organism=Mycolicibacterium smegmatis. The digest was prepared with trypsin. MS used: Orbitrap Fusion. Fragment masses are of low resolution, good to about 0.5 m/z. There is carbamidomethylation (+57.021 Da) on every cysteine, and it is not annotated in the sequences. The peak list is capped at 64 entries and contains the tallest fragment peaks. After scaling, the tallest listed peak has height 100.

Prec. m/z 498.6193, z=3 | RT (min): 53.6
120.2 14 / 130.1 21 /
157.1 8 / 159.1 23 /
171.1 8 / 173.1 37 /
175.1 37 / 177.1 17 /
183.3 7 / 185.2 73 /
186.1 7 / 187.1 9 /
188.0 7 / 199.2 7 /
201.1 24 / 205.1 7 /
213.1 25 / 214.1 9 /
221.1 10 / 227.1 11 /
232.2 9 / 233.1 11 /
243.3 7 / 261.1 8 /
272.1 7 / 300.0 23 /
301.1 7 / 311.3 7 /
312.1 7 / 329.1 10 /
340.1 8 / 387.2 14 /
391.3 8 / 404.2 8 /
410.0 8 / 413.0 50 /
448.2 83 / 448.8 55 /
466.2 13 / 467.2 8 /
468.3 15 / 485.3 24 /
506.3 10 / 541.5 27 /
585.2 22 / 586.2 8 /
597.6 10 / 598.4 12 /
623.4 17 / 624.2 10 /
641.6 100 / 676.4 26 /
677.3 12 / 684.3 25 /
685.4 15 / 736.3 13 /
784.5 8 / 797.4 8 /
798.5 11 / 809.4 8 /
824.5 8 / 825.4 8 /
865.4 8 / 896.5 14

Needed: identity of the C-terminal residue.
Residue: arginine (R).

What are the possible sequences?
1) VISLADAPEIPGRR | 0.99

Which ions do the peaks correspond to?
175.1: y1, 485.3: y4, 243.3: y4²⁺, 598.4: y5, 824.5: y7, 413.0: y7²⁺, 448.2: y8²⁺, 541.5: y10²⁺, 641.6: y12²⁺, 213.1: b2, 896.5: b9, 157.1: y1-H2O, 185.2: a2, 272.1: a3

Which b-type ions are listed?
b2 and b9.

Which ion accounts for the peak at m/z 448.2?
The signal at m/z 448.2 corresponds to y8²⁺, namely the last 8 residues (APEIPGRR), charge 2+.

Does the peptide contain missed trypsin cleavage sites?
1 left uncut: after R13.